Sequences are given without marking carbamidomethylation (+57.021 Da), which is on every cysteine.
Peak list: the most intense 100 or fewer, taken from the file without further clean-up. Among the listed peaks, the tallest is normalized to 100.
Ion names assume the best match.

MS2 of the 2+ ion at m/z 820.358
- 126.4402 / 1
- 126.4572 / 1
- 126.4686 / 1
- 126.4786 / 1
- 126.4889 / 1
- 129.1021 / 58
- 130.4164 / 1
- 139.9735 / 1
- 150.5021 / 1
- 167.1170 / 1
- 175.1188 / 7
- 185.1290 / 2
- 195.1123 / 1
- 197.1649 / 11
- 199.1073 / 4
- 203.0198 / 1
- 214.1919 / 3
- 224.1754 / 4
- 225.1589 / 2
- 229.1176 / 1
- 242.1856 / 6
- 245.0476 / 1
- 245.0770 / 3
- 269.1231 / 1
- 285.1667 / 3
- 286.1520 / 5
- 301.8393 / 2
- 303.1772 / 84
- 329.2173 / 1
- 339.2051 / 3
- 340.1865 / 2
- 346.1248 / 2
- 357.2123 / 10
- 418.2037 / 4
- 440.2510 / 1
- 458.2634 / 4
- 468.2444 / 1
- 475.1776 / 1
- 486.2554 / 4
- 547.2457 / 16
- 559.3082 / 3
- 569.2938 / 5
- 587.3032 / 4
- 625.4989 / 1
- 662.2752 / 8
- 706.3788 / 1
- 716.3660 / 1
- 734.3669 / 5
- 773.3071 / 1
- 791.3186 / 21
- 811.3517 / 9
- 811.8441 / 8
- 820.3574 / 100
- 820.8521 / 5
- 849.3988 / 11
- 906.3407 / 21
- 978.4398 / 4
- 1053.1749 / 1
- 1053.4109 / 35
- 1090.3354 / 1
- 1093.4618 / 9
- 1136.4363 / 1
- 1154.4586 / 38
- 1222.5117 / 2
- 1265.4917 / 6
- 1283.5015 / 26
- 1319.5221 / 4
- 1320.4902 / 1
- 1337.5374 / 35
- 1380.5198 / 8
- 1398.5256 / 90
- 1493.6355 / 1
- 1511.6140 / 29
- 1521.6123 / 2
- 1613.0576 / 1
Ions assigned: 820.3574 -> parent++; 1398.5256 -> y_11; 303.1772 -> y_2; 1154.4586 -> y_9; 1337.5374 -> b_11; 1053.4109 -> y_8; 1511.6140 -> y_12; 1283.5015 -> y_10; 791.3186 -> y_6; 906.3407 -> y_7; 547.2457 -> y_4; 849.3988 -> b_7; 357.2123 -> b_3; 811.3517 -> parent-H2O++; 1093.4618 -> b_9; 662.2752 -> y_5; 1380.5198 -> y_11-H2O; 175.1188 -> y_1; 242.1856 -> b_2; 1265.4917 -> y_10-H2O; 734.3669 -> b_6; 286.1520 -> y_2-NH3; 820.8521 -> parent++ isotope; 569.2938 -> b_5-H2O; 418.2037 -> y_3; 978.4398 -> b_8; 587.3032 -> b_5; 458.2634 -> a_4; 486.2554 -> b_4; 224.1754 -> b_2-H2O; 1319.5221 -> b_11-H2O; 339.2051 -> b_3-H2O; 214.1919 -> a_2; 245.0770 -> internal-DE; 285.1667 -> y_2-H2O; 559.3082 -> a_5; 225.1589 -> b_2-NH3; 340.1865 -> b_3-NH3; 1222.5117 -> b_10; 346.1248 -> internal-DET; 773.3071 -> y_6-H2O; 229.1176 -> internal-ID; 468.2444 -> b_4-H2O; 716.3660 -> b_6-H2O; 706.3788 -> a_6; 329.2173 -> a_3
Best match: KIDETFDEDEDQR
Confidence: confident
PTMs: none
Calculated monoisotopic mass: 1638.7009 Da
Explained intensity: 86%
Backbone bonds with an ion: 12 of 12
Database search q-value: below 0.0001
Protein match: CUE domain-containing protein (SMACR_06723, A0A8S8ZTC6)
Protein positions: 248-260
Species: Sordaria macrospora

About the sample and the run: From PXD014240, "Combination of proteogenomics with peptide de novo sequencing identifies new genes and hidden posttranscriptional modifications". Taxon: Sordaria macrospora. Conditions of this sample: strain: R19027 (wild type); genotype: wild type; genome: PRJNA391581; material: mycelium; time: 7 days; medium: BMM liquid medium; method: trypsin digestion, pH 8. Protein cleavage by trypsin.